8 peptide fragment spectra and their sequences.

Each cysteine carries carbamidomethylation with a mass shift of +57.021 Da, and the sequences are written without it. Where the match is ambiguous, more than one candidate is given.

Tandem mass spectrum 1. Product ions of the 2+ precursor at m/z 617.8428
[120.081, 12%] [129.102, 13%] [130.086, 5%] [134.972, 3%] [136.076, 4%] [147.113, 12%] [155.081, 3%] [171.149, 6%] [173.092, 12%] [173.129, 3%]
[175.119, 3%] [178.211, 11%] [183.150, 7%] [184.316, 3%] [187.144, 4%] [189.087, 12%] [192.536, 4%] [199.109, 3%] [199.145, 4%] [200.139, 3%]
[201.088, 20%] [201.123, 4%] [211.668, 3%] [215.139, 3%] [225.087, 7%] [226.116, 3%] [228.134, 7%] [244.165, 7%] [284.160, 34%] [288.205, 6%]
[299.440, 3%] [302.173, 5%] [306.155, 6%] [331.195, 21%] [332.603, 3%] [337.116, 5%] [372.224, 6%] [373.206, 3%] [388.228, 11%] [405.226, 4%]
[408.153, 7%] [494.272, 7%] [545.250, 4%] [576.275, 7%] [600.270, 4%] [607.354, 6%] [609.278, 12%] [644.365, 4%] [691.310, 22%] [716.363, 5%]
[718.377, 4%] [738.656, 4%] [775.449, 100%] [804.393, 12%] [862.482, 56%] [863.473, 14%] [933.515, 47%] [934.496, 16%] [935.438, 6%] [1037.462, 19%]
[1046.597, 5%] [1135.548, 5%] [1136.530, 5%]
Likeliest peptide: STLASPALAFTR
Confidence: 0.99
Modified residues: none
Formula: C55H91N15O17
Calculated monoisotopic mass: 1233.6717 Da
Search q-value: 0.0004
Order not shown by the fragments: S1-T2, P6-A7, A9-T11
Fragment matches:
mz,ion
175.12,y1 +R
494.27,y4 +AFT
607.35,y5 +L
775.45,y7 +PA
388.23,y7(2+)
862.48,y8 +S
933.52,y9 +A
1046.60,y10 +L
189.09,b2 +ST
302.17,b3 +L
373.21,b4 +A
405.23,y3-H2O
284.16,b3-H2O
187.14,int TL-CO
215.14,int TL
120.08,imm(F)

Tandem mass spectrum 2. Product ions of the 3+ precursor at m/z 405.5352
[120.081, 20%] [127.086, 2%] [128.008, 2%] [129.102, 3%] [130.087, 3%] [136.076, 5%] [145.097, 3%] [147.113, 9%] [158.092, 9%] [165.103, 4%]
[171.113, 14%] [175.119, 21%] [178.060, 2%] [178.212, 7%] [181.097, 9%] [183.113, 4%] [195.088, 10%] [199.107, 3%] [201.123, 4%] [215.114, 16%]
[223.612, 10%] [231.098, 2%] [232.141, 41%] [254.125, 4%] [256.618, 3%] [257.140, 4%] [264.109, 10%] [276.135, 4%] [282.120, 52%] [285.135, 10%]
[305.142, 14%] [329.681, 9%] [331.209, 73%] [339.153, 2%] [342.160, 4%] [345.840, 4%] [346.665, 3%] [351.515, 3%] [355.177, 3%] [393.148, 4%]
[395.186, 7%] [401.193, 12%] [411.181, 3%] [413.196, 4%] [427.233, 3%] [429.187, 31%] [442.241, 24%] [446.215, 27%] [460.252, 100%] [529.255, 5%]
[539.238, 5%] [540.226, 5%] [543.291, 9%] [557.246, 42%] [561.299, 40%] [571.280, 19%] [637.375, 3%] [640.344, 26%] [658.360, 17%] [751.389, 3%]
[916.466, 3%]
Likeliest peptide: SGHFQPTEVGR
Confidence: 0.99
Modified residues: none
Formula: C52H79N17O17
Calculated monoisotopic mass: 1213.5840 Da
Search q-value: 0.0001
Order not shown by the fragments: S1-H3
Fragment matches:
mz,ion
175.12,y1 +R
232.14,y2 +G
331.21,y3 +V
460.25,y4 +E
561.30,y5 +T
329.68,y6(2+) +P
282.12,b3 +SGH
429.19,b4 +F
557.25,b5 +Q
158.09,y1-NH3
215.11,y2-NH3
442.24,y4-H2O
543.29,y5-H2O
640.34,y6-H2O
264.11,b3-H2O
411.18,b4-H2O
539.24,b5-H2O
254.13,a3
401.19,a4
529.26,a5
171.11,int PT-CO
181.10,int PT-H2O
195.09,int GH
199.11,int PT
231.10,int TE
257.14,int HF-CO
276.14,int FQ
285.14,int HF
413.20,int HFQ
120.08,imm(F)

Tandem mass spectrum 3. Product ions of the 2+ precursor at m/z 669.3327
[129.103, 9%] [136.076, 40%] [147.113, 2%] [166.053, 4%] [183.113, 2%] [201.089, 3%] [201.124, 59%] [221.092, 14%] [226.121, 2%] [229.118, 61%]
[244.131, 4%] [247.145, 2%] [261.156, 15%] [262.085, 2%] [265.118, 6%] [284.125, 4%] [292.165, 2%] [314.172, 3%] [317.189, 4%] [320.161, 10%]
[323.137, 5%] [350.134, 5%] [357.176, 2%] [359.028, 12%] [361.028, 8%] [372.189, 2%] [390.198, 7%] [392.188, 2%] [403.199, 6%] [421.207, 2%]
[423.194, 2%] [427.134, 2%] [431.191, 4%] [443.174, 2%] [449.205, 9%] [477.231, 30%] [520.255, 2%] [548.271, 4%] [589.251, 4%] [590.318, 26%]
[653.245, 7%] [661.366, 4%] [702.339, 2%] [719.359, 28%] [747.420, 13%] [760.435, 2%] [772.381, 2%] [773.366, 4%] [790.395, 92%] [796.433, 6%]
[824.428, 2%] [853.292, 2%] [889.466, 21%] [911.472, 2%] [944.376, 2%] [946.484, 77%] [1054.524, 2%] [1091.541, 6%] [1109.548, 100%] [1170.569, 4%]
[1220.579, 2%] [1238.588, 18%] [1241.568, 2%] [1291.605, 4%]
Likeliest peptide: VEYGVAELSENK
Confidence: 0.99
Modified residues: none
Formula: C58H92N14O22
Calculated monoisotopic mass: 1336.6511 Da
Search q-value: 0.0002
Order not shown by the fragments: none
Fragment matches:
mz,ion
147.11,y1 +K
261.16,y2 +N
390.20,y3 +E
477.23,y4 +S
590.32,y5 +L
719.36,y6 +E
790.40,y7 +A
889.47,y8 +V
946.48,y9 +G
1109.55,y10 +Y
1238.59,y11 +E
229.12,b2 +VE
449.21,b4 +YG
548.27,b5 +V
129.10,y1-H2O
244.13,y2-NH3
372.19,y3-H2O
772.38,y7-H2O
773.37,y7-NH3
1091.54,y10-H2O
1220.58,y11-H2O
431.19,b4-H2O
201.12,a2
421.21,a4
201.09,int AE
221.09,int YG
314.17,int AEL
320.16,int YGV
350.13,int EYG
357.18,int GVAE
136.08,imm(Y)

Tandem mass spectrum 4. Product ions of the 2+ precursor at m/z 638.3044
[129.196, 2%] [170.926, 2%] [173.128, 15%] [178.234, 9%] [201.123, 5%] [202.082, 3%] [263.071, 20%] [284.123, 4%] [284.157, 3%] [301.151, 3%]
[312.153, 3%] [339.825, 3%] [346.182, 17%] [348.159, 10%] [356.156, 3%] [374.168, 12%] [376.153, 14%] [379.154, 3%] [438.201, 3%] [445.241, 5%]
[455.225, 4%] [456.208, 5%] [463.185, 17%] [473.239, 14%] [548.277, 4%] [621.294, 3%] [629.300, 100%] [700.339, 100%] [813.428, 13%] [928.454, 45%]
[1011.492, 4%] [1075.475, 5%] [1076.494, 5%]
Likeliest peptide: SLM[Oxidation]DIAPADNGR
Confidence: 0.99
Modified residues: oxidation on M3
Formula: C51H86N16O20S
Calculated monoisotopic mass: 1274.5925 Da
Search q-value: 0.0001
Order not shown by the fragments: S1-L2, P7-D9, N10-R12
Fragment matches:
mz,ion
346.18,y3 +NGR
629.30,y6 +PAD
700.34,y7 +A
813.43,y8 +I
928.45,y9 +D
1075.48,y10 +M[Oxidation]
201.12,b2 +SL
348.16,b3 +M[Oxidation]
463.19,b4 +D
456.21,y9-NH3(2+)
1011.49,y10-CH4SO
173.13,a2
263.07,int M[Oxidation]D
284.12,int PAD
376.15,int LM[Oxidation]D

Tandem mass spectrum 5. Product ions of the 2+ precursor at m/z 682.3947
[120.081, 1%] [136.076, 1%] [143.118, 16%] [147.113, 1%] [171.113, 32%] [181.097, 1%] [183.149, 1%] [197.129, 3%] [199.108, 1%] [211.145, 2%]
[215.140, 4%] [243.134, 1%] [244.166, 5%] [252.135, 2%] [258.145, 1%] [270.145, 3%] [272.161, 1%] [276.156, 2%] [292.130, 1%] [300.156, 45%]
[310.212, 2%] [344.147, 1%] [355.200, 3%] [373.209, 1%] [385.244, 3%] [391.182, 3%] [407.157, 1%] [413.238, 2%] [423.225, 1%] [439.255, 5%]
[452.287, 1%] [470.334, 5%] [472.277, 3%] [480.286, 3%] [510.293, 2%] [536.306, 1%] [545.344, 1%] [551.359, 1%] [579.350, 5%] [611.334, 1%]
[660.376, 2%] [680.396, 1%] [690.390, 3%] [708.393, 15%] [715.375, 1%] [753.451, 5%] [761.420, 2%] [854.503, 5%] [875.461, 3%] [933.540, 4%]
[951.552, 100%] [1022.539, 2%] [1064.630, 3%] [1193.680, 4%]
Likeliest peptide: AVEIPTAPIVEPK
Confidence: 0.99
Modified residues: none
Formula: C63H106N14O19
Calculated monoisotopic mass: 1362.7759 Da
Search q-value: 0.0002
Order not shown by the fragments: A1-V2, A7-I9
Fragment matches:
mz,ion
147.11,y1 +K
244.17,y2 +P
373.21,y3 +E
472.28,y4 +V
753.45,y7 +API
854.50,y8 +T
951.55,y9 +P
1064.63,y10 +I
1193.68,y11 +E
171.11,b2 +AV
300.16,b3 +E
413.24,b4 +I
510.29,b5 +P
611.33,b6 +T
355.20,y3-H2O
933.54,y9-H2O
761.42,b8-H2O
143.12,a2
272.16,a3
385.24,a4
181.10,int PT-H2O
183.15,int IP-CO
199.11,int PT
211.15,int IP
215.14,int EI-CO
243.13,int EI
252.14,int PTA-H2O
270.15,int PTA
310.21,int PIV
439.26,int VEIP
480.29,int PTAPI
536.31,int PIVEP
579.35,int PTAPIV

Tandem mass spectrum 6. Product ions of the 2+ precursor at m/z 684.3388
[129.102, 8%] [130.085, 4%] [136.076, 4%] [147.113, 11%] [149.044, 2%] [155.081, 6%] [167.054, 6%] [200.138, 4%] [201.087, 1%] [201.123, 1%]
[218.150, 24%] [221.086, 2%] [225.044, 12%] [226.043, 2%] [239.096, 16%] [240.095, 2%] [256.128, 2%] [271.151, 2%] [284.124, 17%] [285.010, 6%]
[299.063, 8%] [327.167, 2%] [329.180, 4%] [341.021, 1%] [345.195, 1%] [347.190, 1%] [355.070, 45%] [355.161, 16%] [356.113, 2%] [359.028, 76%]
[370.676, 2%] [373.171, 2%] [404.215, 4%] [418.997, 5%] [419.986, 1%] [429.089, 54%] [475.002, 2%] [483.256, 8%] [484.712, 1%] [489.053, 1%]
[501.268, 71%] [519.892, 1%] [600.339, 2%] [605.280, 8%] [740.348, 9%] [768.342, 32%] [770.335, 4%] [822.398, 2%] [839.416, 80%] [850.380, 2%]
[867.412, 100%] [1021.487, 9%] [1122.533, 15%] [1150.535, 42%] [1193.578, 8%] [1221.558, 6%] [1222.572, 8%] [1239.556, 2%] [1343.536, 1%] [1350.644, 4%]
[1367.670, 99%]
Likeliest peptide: NRGNYYVPGEAK
Confidence: 0.99
Modified residues: none
Formula: C60H90N18O19
Calculated monoisotopic mass: 1366.6630 Da
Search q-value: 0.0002
Order not shown by the fragments: N1-R2, G3-Y5
Fragment matches:
mz,ion
147.11,y1 +K
218.15,y2 +A
347.19,y3 +E
404.22,y4 +G
501.27,y5 +P
600.34,y6 +V
271.15,b2 +NR
605.28,b5 +GNY
768.34,b6 +Y
867.41,b7 +V
1021.49,b9 +PG
1150.54,b10 +E
1221.56,b11 +A
129.10,y1-H2O
130.09,y1-NH3
200.14,y2-H2O
201.12,y2-NH3
329.18,y3-H2O
483.26,y5-H2O
850.38,b7-NH3
740.35,a6
839.42,a7
1122.53,a10
1193.58,a11
1367.67,prec
284.12,int PGE
355.16,int PGEA
136.08,imm(Y)

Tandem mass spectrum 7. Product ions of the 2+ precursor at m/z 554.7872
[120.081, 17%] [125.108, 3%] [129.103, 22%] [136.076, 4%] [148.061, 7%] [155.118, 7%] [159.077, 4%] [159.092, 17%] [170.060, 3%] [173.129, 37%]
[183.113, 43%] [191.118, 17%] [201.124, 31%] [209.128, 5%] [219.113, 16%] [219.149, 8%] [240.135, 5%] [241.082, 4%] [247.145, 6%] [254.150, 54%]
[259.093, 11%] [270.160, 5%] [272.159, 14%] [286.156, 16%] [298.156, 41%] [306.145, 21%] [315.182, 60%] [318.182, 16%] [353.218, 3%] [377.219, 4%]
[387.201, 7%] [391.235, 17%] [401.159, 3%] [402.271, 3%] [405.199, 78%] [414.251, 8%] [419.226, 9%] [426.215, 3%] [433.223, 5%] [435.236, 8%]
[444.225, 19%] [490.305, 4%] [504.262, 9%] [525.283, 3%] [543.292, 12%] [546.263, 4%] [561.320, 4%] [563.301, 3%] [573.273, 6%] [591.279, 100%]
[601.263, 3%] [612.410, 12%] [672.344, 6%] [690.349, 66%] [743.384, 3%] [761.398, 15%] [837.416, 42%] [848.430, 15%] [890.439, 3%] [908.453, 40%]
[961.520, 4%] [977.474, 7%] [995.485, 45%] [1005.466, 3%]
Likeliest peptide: LSAFVWKEE
Confidence: 0.99
Modified residues: none
Formula: C53H77N11O15
Calculated monoisotopic mass: 1107.5601 Da
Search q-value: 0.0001
Order not shown by the fragments: K7-E8
Fragment matches:
mz,ion
148.06,y1 +E
405.20,y3 +KE
591.28,y4 +W
690.35,y5 +V
837.42,y6 +F
908.45,y7 +A
995.49,y8 +S
201.12,b2 +LS
272.16,b3 +A
419.23,b4 +F
961.52,b8
259.09,y2-H2O
573.27,y4-H2O
672.34,y5-H2O
890.44,y7-H2O
977.47,y8-H2O
183.11,b2-H2O
254.15,b3-H2O
173.13,a2
391.24,a4
159.08,int SA
191.12,int AF-CO
219.11,int AF
219.15,int FV-CO
247.15,int FV
286.16,int VW
306.15,int SAF
315.18,int WK
318.18,int AFV
414.25,int VWK
426.22,int WKE-H2O
433.22,int FVW
444.23,int WKE
504.26,int AFVW
543.29,int VWKE
561.32,int FVWK
120.08,imm(F)
159.09,imm(W)

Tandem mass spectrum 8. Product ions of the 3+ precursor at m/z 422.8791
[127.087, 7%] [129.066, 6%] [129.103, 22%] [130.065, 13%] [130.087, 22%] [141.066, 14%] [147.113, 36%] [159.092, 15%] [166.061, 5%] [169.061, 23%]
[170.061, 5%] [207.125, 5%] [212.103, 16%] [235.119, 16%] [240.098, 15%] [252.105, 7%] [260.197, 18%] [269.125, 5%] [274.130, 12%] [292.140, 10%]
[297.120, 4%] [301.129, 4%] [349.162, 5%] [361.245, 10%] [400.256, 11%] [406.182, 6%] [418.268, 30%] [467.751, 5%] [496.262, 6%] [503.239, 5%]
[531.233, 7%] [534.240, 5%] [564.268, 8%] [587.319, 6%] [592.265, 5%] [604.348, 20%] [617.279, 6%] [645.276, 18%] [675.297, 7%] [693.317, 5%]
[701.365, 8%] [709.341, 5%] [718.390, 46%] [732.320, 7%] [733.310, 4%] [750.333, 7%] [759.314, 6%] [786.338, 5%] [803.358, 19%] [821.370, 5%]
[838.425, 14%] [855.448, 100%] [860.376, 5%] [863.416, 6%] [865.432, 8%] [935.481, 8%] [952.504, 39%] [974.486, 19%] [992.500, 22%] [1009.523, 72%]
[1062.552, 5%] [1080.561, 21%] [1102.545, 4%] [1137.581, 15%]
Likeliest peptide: EGAGPHNWGTLK
Confidence: 0.99
Modified residues: none
Formula: C56H83N17O17
Calculated monoisotopic mass: 1265.6153 Da
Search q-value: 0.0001
Order not shown by the fragments: none
Fragment matches:
mz,ion
147.11,y1 +K
260.20,y2 +L
361.25,y3 +T
418.27,y4 +G
604.35,y5 +W
718.39,y6 +N
855.45,y7 +H
952.50,y8 +P
1009.52,y9 +G
1080.56,y10 +A
1137.58,y11 +G
129.10,y1-H2O
130.09,y1-NH3
400.26,y4-H2O
587.32,y5-NH3
701.37,y6-NH3
838.43,y7-NH3
935.48,y8-NH3
467.75,y8-H2O(2+)
992.50,y9-NH3
496.26,y9-H2O(2+)
1062.55,y10-H2O
169.06,b2-H2O
240.10,b3-H2O
297.12,b4-H2O
531.23,b6-H2O
645.28,b7-H2O
129.07,int GA
207.13,int PH-CO
235.12,int PH
292.14,int GPH
301.13,int NW
349.16,int PHN
406.18,int GPHN
592.27,int PHNWG
693.32,int PHNWGT
159.09,imm(W)

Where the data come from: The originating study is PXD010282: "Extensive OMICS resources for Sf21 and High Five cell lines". Species listed for the study: Spodoptera frugiperda and Trichoplusia ni. The peptides result from digestion with trypsin. Multiply charged fragments may be listed at their singly charged m/z, since the data were charge-deconvoluted.